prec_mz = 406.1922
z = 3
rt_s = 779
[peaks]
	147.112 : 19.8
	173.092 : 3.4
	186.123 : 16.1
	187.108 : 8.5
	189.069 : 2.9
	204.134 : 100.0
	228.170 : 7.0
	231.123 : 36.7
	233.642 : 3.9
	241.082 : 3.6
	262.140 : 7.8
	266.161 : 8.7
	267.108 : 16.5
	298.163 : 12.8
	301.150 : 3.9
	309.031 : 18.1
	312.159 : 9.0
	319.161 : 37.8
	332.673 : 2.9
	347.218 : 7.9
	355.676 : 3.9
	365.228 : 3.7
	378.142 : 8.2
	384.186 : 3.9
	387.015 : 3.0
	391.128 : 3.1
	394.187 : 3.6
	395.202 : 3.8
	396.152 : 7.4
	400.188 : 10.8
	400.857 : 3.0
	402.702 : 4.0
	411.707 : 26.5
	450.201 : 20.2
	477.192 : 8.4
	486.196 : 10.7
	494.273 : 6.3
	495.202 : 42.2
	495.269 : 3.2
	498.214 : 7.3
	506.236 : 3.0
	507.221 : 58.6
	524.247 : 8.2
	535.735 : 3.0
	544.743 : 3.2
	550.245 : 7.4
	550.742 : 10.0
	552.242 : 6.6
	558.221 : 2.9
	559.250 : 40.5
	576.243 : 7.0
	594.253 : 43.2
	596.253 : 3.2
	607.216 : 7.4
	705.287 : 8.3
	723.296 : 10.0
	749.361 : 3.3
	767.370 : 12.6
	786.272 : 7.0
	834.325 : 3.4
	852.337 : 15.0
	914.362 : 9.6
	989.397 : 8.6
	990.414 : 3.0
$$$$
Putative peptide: VKHEESGMDGK (99%)
Modifications: none | Precursor mass error: -0.5 ppm | Intensity explained: 77% | From protein: Coiled-coil domain-containing protein 138 (CCDC138, Q96M89) | Location: 373-383 | Neutral mass: 1215.555 Da
Fragment annotation: 204.134 -> y2; 507.221 -> y5; 594.253 -> y6; 495.202 -> y9++; 559.250 -> y10++; 319.161 -> y3; 450.201 -> y4; 147.112 -> y1; 267.108 -> int HE; 186.123 -> y2-H2O; 852.337 -> y8; 767.370 -> b7; 400.188 -> precursor-H2O+++; 486.196 -> y9-H2O++; 550.742 -> y10-H2O++ M+1; 723.296 -> y7; 312.159 -> b5++; 266.161 -> int KH; 989.397 -> y9; 187.108 -> y2-NH3; 705.287 -> y7-H2O; 524.247 -> int KHEE; 378.142 -> int HEE-H2O; 347.218 -> b3-H2O; 396.152 -> int HEE; 550.245 -> y10-H2O++; 498.214 -> b9-H2O++; 576.243 -> y6-H2O; 228.170 -> b2; 494.273 -> b4; 384.186 -> b7++; 301.150 -> y3-H2O; 355.676 -> b6++; 395.202 -> int KHE; 365.228 -> b3; 834.325 -> y8-H2O; 749.361 -> b7-H2O; 391.128 -> int SGMD; 535.735 -> b10++; 189.069 -> int GM

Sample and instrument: Organism of origin: Homo sapiens. Conditions of this sample: strain: HEK293T; material: virus-like particles; genotype: GAG-TANK bait. Protein digestion was performed with trypsin. The fragmentation method was HCD.